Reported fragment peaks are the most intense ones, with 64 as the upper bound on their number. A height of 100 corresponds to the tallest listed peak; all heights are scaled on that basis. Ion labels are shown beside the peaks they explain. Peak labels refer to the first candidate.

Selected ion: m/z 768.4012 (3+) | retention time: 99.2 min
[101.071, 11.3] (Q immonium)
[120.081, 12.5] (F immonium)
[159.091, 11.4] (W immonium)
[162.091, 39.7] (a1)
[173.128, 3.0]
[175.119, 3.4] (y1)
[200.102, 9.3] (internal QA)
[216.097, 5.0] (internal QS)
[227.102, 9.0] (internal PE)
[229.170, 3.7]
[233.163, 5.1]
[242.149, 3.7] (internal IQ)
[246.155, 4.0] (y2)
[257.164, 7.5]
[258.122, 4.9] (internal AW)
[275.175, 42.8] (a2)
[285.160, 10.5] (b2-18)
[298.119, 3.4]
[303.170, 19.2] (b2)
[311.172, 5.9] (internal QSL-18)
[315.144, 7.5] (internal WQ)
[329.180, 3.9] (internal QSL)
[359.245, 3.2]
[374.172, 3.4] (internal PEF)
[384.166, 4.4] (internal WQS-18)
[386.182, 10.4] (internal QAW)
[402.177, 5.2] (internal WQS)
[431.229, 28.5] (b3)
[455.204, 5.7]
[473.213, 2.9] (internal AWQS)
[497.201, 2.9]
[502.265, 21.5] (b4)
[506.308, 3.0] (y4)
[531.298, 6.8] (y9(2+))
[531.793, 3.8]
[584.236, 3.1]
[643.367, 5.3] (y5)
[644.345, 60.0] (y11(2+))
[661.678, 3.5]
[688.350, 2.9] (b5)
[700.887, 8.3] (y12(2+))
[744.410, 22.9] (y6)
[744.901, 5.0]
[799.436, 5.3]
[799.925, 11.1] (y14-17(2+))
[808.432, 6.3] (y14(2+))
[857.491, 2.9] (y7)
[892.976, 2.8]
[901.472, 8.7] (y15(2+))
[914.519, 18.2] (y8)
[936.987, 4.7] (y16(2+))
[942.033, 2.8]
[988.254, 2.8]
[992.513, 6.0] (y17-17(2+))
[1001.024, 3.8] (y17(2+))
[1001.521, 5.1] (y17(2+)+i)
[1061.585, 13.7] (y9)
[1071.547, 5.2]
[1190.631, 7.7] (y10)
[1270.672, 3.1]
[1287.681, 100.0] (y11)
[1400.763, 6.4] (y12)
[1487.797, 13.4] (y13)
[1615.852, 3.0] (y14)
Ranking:
#1 [+42.0106]-FIQAWQSLPEFGITHFIAR - near certain
Share of listed intensity explained: 89% | Bond coverage: 16 of 18 | Protein: Fermitin family homolog 2 (FERMT2, Q96AC1) | Residues: 558-576

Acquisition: Organism: Homo sapiens. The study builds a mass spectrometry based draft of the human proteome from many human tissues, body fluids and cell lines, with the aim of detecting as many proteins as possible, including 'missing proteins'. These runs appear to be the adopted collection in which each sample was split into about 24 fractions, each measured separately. The proteins were cleaved with trypsin. The technique used to fragment the peptides was HCD.